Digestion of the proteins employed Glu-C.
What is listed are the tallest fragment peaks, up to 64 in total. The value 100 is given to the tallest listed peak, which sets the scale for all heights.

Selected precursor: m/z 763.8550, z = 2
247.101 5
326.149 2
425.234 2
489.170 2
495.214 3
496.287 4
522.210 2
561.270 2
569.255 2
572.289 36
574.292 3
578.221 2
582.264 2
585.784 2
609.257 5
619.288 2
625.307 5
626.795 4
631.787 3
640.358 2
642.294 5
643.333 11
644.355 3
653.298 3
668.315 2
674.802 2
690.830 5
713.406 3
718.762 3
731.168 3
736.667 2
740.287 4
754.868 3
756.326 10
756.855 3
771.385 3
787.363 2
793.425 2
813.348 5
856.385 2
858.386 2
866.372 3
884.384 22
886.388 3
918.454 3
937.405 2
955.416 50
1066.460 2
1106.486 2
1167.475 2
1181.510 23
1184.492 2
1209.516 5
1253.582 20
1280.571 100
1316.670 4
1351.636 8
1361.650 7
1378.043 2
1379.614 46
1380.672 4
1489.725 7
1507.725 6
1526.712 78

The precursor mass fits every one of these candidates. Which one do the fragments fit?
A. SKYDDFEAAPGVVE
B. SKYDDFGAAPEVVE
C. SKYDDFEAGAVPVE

Answer: B

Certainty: confident
Annotation: 572.289 y5; 643.333 y6; 771.385 y8; 918.454 y9; 609.257 b5; 756.326 b6; 813.348 b7; 884.384 b8; 955.416 b9; 1181.510 b11; 1280.571 b12; 625.307 y6-H2O; 866.372 b8-H2O; 937.405 b9-H2O; 582.264 b11-H2O 2+; 631.787 b12-H2O 2+; 1361.650 b13-H2O; 856.385 a8